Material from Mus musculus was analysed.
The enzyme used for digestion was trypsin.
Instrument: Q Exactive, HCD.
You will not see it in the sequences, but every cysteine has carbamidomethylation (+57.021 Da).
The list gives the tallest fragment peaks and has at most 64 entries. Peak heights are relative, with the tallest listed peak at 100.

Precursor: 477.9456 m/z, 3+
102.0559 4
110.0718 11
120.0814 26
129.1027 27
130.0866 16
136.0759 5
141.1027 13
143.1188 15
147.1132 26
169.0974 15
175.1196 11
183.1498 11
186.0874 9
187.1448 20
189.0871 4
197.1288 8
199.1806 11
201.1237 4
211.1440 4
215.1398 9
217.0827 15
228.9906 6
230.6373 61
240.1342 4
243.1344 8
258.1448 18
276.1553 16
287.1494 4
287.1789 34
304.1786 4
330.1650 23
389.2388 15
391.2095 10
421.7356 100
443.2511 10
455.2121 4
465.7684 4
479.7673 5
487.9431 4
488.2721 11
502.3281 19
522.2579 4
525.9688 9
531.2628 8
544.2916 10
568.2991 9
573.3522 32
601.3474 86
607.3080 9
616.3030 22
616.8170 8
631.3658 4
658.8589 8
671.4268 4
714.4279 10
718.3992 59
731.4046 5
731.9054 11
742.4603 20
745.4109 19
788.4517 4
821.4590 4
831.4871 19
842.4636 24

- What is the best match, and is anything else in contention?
  FRSPIISEIIEK [99%]

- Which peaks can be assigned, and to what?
  102.0559 imm(E), 120.0814 imm(F), 129.1027 y(1)-H2O, 130.0866 y(1)-NH3, 147.1132 y(1), 258.1448 y(2)-H2O, 276.1553 y(2), 287.1494 b(2)-NH3, 304.1786 b(2), 330.1650 int. ISE, 389.2388 y(3), 391.2095 b(3), 443.2511 int. IISE, 502.3281 y(4), 573.3522 a(5), 601.3474 b(5), 631.3658 y(5), 714.4279 b(6), 718.3992 y(6), 831.4871 y(7)